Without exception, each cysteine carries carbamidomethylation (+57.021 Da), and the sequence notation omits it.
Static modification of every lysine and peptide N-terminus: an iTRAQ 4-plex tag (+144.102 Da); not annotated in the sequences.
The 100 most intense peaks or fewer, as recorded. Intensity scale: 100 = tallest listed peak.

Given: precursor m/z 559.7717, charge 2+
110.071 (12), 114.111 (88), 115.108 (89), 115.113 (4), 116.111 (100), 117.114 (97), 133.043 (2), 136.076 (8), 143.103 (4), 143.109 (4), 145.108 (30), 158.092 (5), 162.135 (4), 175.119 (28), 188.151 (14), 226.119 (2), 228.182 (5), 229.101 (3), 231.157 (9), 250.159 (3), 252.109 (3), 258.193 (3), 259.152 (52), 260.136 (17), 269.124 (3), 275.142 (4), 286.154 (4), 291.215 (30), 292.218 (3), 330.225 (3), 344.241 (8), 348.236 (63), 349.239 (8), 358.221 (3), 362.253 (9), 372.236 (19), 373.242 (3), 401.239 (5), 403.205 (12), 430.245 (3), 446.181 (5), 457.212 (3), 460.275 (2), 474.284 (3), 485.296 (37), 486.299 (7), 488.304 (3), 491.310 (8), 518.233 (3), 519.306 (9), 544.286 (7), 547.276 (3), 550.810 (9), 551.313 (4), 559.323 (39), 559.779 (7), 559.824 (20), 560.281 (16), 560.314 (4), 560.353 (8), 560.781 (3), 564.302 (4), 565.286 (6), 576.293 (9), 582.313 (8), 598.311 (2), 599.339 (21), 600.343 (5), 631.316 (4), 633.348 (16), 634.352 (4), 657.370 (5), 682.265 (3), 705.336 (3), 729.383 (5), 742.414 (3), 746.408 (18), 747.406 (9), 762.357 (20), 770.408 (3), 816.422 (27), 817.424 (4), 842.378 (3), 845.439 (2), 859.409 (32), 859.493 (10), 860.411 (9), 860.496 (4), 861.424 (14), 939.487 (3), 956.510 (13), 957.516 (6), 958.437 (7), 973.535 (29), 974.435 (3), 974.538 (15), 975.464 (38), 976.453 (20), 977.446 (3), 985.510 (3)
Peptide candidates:
1) DPMIDNNR, confident, 99%
Modified residues: only the fixed ones; Formula: C42[13C]3H75N14[15N]O16S; Explained intensity: 40%; Cleavages seen: 6 of 7; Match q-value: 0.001; From protein: Protein arginine N-methyltransferase 5 (Prmt5, Q8CIG8); Precursor neutral mass: 1117.529 Da
What each peak is:
114.111 reporter
115.108 reporter
115.113 reporter
116.111 reporter
117.114 reporter
145.108 intact tag
158.092 y1-NH3
175.119 y1
260.136 b1
403.205 y3
518.233 y4
631.316 y5
762.357 y6
842.378 y7-NH3
859.409 y7
860.411 y7 13C

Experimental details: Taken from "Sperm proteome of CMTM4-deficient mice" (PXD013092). Sample species: Mus musculus. Experimental condition: material: sperm; itraq mix: Cmtm4 knockout and wild type. The peptides come from proteins digested with trypsin. Instrument | Q Exactive.